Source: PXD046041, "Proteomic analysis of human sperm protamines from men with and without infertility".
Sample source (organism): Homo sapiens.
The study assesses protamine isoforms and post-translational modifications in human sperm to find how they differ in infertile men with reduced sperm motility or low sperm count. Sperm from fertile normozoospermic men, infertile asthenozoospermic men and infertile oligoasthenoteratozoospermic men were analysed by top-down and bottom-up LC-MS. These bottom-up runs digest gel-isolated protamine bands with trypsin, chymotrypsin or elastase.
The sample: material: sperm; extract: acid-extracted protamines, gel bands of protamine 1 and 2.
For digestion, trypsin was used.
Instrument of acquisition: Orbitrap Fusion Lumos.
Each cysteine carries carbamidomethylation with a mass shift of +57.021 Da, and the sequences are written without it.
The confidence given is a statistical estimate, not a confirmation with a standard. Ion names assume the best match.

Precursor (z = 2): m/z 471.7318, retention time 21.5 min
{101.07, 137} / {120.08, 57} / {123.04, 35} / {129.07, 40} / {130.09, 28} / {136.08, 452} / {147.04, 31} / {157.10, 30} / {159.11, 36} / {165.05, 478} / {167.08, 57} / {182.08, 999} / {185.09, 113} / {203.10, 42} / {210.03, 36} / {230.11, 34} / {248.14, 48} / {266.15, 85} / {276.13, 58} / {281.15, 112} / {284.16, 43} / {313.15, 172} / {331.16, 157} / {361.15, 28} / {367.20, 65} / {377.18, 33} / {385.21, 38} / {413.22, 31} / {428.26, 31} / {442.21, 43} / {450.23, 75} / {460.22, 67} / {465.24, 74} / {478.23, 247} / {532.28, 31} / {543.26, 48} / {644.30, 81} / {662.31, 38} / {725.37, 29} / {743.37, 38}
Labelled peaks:
imm. Q 101.07
imm. F 120.08
imm. Y 136.08
y1+ 182.08
b2-H2O+ 185.09
b2+ 203.10
TQ internal 230.11
QF-CO internal 248.14
PSV-H2O internal 266.15
QF internal 276.13
y2+ 281.15
PSV internal 284.16
b3-H2O+ 313.15
b3+ 331.16
TQF internal 377.18
b4-H2O+ 460.22
y4+ 465.24
b4+ 478.23
b6-H2O+ 644.30
b6+ 662.31
b7-H2O+ 743.37
Possible peptides:
  TTQFPSVY (secure)
Formula: C44H63N9O14
Monoisotopic mass: 941.4494 Da
Matched intensity: 72%
Protein: Calcium-binding tyrosine phosphorylation-regulated protein (CABYR, O75952)
Location: 119-126
Precursor neutral mass: 941.449 Da
Cleavage: one end was not made by the enzyme
Order not fixed by the main ion series: P5-S6